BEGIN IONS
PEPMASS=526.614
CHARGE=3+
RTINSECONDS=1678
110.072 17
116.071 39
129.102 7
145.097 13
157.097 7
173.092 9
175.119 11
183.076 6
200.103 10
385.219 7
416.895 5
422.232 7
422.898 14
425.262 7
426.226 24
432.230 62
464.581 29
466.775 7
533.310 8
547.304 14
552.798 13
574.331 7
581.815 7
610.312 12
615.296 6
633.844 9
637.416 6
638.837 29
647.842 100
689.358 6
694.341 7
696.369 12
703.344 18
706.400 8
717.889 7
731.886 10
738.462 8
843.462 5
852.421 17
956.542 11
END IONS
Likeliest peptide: RIDAIHHLHSNPAP 99%
Elemental formula: C69H108N24O19 | Intensity explained: 44% | Bonds covered: 8 of 13 | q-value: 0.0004 | Precursor neutral mass: 1576.820 Da
Labelled peaks:
mz,ion
647.842,b11++
116.071,y1
638.837,b11-H2O++
110.072,imm H
547.304,b9++
696.369,b12++
956.542,b8
731.886,b13++
706.400,b6
385.219,b3
581.815,b10-H2O++
422.232,b7++
843.462,b7

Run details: The sample was sourced from Methylocystis hydrogenophila. Recorded for this sample: strain: SC2; material: cells. The digest was prepared with trypsin. The peptides were measured on Q Exactive.